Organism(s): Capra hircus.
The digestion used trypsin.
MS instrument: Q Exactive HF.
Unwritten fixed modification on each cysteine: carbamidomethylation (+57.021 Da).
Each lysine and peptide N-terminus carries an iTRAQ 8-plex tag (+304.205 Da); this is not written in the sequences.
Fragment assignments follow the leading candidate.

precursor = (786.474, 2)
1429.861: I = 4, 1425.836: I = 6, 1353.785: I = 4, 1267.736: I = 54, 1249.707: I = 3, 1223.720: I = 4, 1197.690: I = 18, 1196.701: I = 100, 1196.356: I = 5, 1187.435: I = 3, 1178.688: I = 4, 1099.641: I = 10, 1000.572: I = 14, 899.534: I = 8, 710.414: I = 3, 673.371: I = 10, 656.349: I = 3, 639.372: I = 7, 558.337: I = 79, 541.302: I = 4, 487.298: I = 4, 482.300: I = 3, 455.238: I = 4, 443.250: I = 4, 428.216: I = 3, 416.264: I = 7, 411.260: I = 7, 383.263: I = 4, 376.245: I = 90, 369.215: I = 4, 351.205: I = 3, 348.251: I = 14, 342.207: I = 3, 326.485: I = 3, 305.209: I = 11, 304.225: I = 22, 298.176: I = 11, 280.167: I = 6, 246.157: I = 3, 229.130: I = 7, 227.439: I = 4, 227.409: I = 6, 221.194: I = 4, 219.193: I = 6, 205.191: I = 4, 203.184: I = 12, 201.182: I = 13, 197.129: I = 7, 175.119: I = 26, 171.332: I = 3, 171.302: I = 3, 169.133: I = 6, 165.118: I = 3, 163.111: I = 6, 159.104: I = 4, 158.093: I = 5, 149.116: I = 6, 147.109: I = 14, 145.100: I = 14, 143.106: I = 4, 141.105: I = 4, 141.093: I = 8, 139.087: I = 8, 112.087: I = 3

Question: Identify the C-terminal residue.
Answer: Arginine (R).

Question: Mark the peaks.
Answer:
- 175.119: y1
- 246.157: y2
- 416.264: y4
- 487.298: y5
- 558.337: y6
- 673.371: y7
- 899.534: y9
- 1000.572: y10
- 1099.641: y11
- 1196.701: y12
- 376.245: b1
- 158.093: y1-NH3
- 229.130: y2-NH3
- 541.302: y6-NH3
- 1178.688: y12-H2O
- 348.251: a1
- 169.133: PV-CO internal
- 197.129: PV internal
- 280.167: PVT-H2O internal
- 298.176: PVT internal
- 411.260: PVTL internal
- 443.250: TLLD internal
- 639.372: PVTLLD internal
- 112.087: R-NH3 immonium

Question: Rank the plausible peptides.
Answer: APVTLLDAAGLAR (confident)

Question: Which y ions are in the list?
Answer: y1, y2, y4, y5, y6, y7, y9, y10, y11 and y12.

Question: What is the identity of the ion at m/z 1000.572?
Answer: The annotation at m/z 1000.572 is y10, which stands for the last 10 residues (TLLDAAGLAR), charge 1+.

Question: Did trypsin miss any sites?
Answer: No missed sites.